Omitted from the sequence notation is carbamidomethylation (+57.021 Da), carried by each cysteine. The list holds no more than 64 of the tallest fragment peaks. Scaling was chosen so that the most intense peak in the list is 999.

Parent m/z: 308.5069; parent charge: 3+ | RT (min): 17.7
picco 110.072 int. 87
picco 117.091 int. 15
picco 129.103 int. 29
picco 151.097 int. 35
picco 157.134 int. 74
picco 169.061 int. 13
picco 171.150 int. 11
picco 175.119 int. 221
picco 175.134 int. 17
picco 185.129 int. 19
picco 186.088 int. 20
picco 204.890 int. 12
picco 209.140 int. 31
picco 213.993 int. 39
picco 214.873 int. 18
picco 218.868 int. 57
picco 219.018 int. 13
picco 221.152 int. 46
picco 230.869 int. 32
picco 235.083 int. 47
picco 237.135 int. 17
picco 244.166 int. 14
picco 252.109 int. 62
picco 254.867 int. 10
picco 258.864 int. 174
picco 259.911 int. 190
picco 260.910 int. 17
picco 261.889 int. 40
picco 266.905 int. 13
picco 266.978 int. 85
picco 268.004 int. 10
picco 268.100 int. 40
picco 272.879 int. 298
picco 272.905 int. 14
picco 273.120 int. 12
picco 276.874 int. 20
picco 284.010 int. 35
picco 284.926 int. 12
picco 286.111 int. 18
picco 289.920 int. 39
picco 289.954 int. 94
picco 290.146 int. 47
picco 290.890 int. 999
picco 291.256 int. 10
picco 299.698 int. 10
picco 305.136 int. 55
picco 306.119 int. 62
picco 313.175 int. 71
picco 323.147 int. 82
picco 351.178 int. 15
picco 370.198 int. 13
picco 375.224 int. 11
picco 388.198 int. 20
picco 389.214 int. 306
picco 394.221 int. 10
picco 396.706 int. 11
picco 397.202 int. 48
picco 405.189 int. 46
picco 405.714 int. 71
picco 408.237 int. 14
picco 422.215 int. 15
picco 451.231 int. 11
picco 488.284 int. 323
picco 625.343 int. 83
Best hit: LANHVVDR
Posterior probability: 0.99
Modifications: none
Error: +0.4 ppm
Bonds covered: 7 of 7
Source protein: Mediator of RNA polymerase II transcription subunit 13 (MED13, Q9UHV7)
Residues: 371-378
Taxon: Homo sapiens
Precursor neutral mass: 922.499 Da
Annotated peaks: imm(H) = 110.072, a2 = 157.134, y1 = 175.119, b2 = 185.129, y2-NH3 = 273.120, y2 = 290.146, y5 2+ = 313.175, int ANH = 323.147, int NHV = 351.178, y6 2+ = 370.198, y3 = 389.214, y7-H2O 2+ = 396.706, y7-NH3 2+ = 397.202, y7 2+ = 405.714, int ANHV = 422.215, int HVVD = 451.231, y4 = 488.284, y5 = 625.343

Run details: Taxon: Homo sapiens. The proteins had been digested by trypsin. For these spectra the fragmentation method was HCD.